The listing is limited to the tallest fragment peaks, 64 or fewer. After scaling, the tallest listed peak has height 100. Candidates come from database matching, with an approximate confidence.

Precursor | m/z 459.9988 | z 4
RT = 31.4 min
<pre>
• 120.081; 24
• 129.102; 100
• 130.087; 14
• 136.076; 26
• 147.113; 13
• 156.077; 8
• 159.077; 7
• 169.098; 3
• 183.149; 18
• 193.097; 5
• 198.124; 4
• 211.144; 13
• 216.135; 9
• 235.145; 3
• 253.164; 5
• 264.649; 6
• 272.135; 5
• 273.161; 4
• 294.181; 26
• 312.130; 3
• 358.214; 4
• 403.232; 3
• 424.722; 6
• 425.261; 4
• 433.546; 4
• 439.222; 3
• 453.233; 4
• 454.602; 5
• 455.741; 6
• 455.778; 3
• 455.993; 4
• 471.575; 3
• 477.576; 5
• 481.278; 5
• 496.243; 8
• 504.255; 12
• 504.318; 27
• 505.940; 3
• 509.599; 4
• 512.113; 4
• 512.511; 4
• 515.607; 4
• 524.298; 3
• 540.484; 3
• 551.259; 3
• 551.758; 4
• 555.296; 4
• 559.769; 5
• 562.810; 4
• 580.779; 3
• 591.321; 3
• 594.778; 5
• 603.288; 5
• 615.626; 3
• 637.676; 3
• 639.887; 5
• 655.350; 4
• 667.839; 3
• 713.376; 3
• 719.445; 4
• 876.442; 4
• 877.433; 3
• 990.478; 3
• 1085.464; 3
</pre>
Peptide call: DRKQQGYGGQSKPIFK, probability 0.99
Mods: none
Formula: C81H129N25O24
Bond coverage: 12 of 15
Protein match: 60S ribosomal protein L44 (LOC113497181, A0A7E5VVU2)
Taxon: Trichoplusia ni
Neutral mass: 1835.966 Da
Identified fragments: 129.102 y1-H2O, 504.318 y4, 294.181 y2, 136.076 immonium Y, 120.081 immonium F, 130.087 y1-NH3, 147.113 y1, 264.649 b4^2, 455.741 prec-NH3^4, 272.135 b2, 559.769 b10^2, 594.778 b11-NH3^2, 477.576 b13^3, 603.288 b11^2, 481.278 y9^2, 358.214 internal PIF, 719.445 y6, 876.442 b7, 455.993 prec-NH3^4+i, 655.350 y12^2, 562.810 y10^2, 551.758 b10-NH3^2+i, 990.478 b9, 713.376 b6, 591.321 y11^2, 551.259 b10-NH3^2

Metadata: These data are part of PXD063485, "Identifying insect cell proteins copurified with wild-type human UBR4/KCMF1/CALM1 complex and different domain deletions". Sample: Trichoplusia ni. Sample details: strain: High Five cells; material: purified recombinant human UBR4/KCMF1/CALM1 complex with copurified insect proteins; extract: HisTrap affinity and size-exclusion purification. Proteins were proteolysed with Asp-N. Data were collected with HCD fragmentation on Orbitrap Exploris 480.